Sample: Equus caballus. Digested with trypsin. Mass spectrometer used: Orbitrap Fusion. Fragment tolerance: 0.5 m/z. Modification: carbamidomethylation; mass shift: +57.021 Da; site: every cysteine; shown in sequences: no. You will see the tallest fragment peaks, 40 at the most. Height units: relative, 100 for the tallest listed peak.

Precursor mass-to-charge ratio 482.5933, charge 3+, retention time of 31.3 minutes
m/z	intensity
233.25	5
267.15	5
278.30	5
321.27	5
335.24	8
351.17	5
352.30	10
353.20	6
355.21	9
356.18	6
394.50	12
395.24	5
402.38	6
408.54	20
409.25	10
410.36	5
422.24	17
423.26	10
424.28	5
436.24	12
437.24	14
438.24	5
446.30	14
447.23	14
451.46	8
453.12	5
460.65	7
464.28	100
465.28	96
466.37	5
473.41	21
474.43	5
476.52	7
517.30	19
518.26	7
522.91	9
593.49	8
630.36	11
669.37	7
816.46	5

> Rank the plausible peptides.
HRDFLFIDINR
Reliability: near certain, 99%

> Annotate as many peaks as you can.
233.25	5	n/a
267.15	5	n/a
278.30	5	n/a
321.27	5	n/a
335.24	8	b(5)^2
351.17	5	n/a
352.30	10	n/a
353.20	6	n/a
355.21	9	n/a
356.18	6	n/a
394.50	12	n/a
395.24	5	n/a
402.38	6	y(3)
408.54	20	b(6)^2
409.25	10	b(3)
410.36	5	n/a
422.24	17	n/a
423.26	10	n/a
424.28	5	n/a
436.24	12	n/a
437.24	14	n/a
438.24	5	n/a
446.30	14	n/a
447.23	14	n/a
451.46	8	n/a
453.12	5	n/a
460.65	7	n/a
464.28	100	n/a
465.28	96	n/a
466.37	5	n/a
473.41	21	n/a
474.43	5	n/a
476.52	7	n/a
517.30	19	y(4)
518.26	7	y(4) 13C
522.91	9	b(8)^2
593.49	8	n/a
630.36	11	y(5)
669.37	7	b(5)
816.46	5	b(6)

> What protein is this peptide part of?
Uterine serpin (D5SHI5), residues 138 to 148; number of other genes with the same peptide: 2.

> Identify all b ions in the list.
b3, b5, b6 and b8.

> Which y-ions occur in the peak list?
y3, y4 and y5.

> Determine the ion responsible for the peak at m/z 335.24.
m/z 335.24 is b(5)^2: the first 5 residues (HRDFL), charge 2+.